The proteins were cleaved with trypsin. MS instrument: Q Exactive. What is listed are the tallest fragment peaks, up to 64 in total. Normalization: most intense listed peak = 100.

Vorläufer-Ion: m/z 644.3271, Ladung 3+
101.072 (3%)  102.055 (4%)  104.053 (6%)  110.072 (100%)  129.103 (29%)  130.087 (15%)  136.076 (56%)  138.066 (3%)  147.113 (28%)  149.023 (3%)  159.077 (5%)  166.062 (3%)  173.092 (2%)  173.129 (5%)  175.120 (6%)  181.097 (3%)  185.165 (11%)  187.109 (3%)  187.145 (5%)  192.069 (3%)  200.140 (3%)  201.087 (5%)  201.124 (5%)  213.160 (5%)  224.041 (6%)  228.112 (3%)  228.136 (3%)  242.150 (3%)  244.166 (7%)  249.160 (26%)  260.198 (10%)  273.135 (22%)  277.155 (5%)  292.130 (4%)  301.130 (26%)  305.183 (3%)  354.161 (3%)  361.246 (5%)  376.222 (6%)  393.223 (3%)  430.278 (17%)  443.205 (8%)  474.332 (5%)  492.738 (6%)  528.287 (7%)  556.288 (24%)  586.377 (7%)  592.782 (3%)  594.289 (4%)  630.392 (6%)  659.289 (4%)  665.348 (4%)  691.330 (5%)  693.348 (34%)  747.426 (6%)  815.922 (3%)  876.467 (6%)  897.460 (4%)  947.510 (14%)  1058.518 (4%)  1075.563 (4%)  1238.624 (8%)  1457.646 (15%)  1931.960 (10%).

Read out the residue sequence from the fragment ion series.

The neutral mass is 1929.959 Da for the 3+ precursor at m/z 644.3271.

The y series goes from the C-terminus, and its starting value is water plus a proton (19.018):
y1 147.113: +128.095 = K
y2 260.198: +113.085 = L/I
y3 361.246: +101.048 = T
y4 474.332: +113.086 = L/I
y? 747.426: +273.094 = a gap that could be S + W
y? 876.467: +129.041 = E
y? 947.510: +71.043 = A
y? 1075.563: +128.053 = Q
y? 1238.624: +163.061 = Y
End of the y ladder to MH+: 692.34 = a gap of unknown composition

Beginning at a proton (1.007), read the b ions from the N-terminus:
b2 301.130: +300.123 = a gap that could be H + Y, or N + W
b4 443.205: +142.075 = a gap consistent with A + A
b5 556.288: +113.083 = L/I
b6 693.348: +137.060 = H
b? 1457.646: +764.298 = a gap of unknown composition

So far the sequence reads {300.123}{142.075}LHYQAE{273.094}LTLK, with masses in place of the unread parts. Mass does not tell L from I, so L stands for either.

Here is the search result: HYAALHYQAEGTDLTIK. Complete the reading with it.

Gap 300.123 -> HY (300.122)
Gap 142.075 -> AA (142.074)
Gap 273.094 -> GTD (273.096)
Total: 1929.958 Da calculated, 1929.959 Da from the precursor.

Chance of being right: 99%
Annotated peaks: 101.072 (imm. Q) | 102.055 (imm. E) | 110.072 (imm. H) | 129.103 (y1-H2O) | 130.087 (y1-NH3) | 136.076 (imm. Y) | 147.113 (y1) | 159.077 (GT internal) | 173.092 (AE-CO internal) | 201.087 (AE internal) | 260.198 (y2) | 273.135 (a2) | 292.130 (YQ internal) | 301.130 (b2) | 354.161 (b3-H2O) | 361.246 (y3) | 393.223 (AALH internal) | 443.205 (b4) | 474.332 (y4) | 492.738 (b8++) | 556.288 (b5) | 592.782 (b10++) | 693.348 (b6) | 747.426 (y7) | 815.922 (y15++) | 876.467 (y8) | 897.460 (y16++) | 947.510 (y9) | 1075.563 (y10) | 1238.624 (y11) | 1457.646 (b13)